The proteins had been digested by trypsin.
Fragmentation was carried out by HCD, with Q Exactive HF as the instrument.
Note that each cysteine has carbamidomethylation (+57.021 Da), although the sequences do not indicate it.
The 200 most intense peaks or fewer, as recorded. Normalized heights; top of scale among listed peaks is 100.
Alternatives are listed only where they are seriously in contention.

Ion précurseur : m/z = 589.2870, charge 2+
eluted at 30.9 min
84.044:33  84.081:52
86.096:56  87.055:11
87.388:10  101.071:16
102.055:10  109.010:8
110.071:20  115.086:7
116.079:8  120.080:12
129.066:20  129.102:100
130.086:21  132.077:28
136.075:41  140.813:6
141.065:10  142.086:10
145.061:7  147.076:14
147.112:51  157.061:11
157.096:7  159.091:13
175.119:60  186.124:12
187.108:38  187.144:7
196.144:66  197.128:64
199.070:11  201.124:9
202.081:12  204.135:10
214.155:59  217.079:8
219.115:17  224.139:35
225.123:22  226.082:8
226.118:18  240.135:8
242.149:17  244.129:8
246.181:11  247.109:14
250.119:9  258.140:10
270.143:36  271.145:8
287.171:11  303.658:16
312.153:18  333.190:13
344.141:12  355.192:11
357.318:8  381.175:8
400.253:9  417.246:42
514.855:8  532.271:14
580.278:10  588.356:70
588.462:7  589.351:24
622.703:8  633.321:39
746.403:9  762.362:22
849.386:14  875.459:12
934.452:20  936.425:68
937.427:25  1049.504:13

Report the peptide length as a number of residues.
Length: 10 residues.

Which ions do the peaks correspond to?
175.12 y1 | 417.25 y3 | 532.27 y4 | 633.32 y5 | 762.36 y6 | 849.39 y7 | 936.43 y8 | 1049.50 y9 | 242.15 b2 | 224.14 b2-H2O | 225.12 b2-NH3 | 312.15 b3-NH3 | 101.07 a1 | 214.16 a2 | 580.28 parent-H2O^2 | 84.04 immonium E-H2O | 86.10 immonium L/I | 102.06 immonium E | 937.43 y8 13C

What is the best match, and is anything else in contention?
1) QLSSETDLER, 99%

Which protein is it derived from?
Wolframin (WFS1, O76024, Homo sapiens), residues 165 to 174.

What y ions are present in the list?
y1, y3, y4, y5, y6, y7, y8 and y9.